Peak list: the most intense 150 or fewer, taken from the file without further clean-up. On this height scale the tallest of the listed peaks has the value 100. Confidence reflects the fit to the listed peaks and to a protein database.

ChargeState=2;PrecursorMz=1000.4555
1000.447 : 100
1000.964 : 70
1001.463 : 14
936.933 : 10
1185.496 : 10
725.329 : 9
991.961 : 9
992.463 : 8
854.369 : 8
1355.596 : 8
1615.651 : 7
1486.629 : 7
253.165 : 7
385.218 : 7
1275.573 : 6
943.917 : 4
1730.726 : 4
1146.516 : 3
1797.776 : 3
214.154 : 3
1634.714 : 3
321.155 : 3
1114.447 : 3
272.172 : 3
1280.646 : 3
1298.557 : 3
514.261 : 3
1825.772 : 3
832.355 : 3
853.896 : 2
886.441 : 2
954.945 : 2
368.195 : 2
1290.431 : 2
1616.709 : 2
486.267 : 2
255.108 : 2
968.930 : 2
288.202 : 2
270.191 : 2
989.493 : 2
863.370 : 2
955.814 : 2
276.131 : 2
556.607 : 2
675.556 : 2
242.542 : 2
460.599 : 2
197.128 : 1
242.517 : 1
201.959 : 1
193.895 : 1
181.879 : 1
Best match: IRDEMGLAMEEGC(+57.02)GIYR
Confidence: confident
Modifications: carbamidomethylation on C13
Calculated monoisotopic mass: 1998.8962 Da
Share of listed intensity explained: 61%
Backbone bonds with an ion: 11 of 16
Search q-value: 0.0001
Measured neutral mass: 1998.896 Da
Ion assignments: b2-NH3 253.165, b2 270.191, y2-NH3 321.155, b3-NH3 368.195, b3 385.218, a4 486.267, b4 514.261, y6 725.329, y7 854.369, b8 886.441, y16++ 943.917, precursor-NH3++ 991.961, precursor-NH3++ isotope 992.463, precursor++ 1000.447, y9 1114.447, b10 1146.516, y10 1185.496, b11 1275.573, y11 1298.557, y12 1355.596, y13 1486.629, y14 1615.651, y15 1730.726, a16 1797.776, b16 1825.772

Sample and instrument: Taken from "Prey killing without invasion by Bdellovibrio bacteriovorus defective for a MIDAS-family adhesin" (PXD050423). Proteomics of empty E. coli prey bdelloplasts left after predation by a Bdellovibrio bacteriovorus mutant lacking the MIDAS adhesin gene bd0875. The aim was to show that predator proteins secreted during failed invasion remain in the dead prey. A single enriched sample was analysed. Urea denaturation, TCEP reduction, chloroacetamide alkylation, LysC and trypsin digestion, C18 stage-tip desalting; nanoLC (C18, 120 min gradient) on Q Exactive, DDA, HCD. The sample: organism: Escherichia coli prey with Bdellovibrio bacteriovorus predator; strain: B. bacteriovorus HD100 Δbd0875 on E. coli S17-1; material: empty bdelloplasts enriched by Percoll gradient; genotype: predator deletion of bd0875 (MIDAS adhesin). Enzyme used for proteolysis: trypsin. Which instrument and fragmentation? Q Exactive and HCD.